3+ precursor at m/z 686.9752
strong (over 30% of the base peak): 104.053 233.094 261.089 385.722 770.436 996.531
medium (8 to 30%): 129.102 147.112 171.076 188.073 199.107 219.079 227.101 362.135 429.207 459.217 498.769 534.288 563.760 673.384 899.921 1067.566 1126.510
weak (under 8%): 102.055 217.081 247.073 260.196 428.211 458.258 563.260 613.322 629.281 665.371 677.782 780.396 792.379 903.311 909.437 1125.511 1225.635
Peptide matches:
  METNNDESAAPEPPKETAK - 0.90
Modifications: none
Theoretical neutral mass: 2057.9212 Da
Precursor error: -8.4 ppm
Matched intensity: 76%
Cleavages seen: 9 of 18
Observed mass: 2057.904 Da
Fragment assignments:
102.055: imm E
104.053: imm M
129.102: y1-H2O
147.112: y1
199.107: internal-PE-CO
217.081: internal-ES
227.101: internal-PE
233.094: a2
261.089: b2
362.135: b3
385.722: y7^2
498.769: y9^2
534.288: y10^2
613.322: y12^2
673.384: y6
770.436: y7
792.379: y15^2
899.921: y17^2
903.311: b8-H2O
996.531: y9
1067.566: y10
1225.635: y12

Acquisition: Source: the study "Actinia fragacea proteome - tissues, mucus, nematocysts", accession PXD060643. The sample originates from Actinia fragacea. The sample: extract: SDT buffer protein extract, trypsin digest. The proteins had been digested by trypsin. For these measurements the instrument was Q Exactive HF and fragmentation was done by HCD.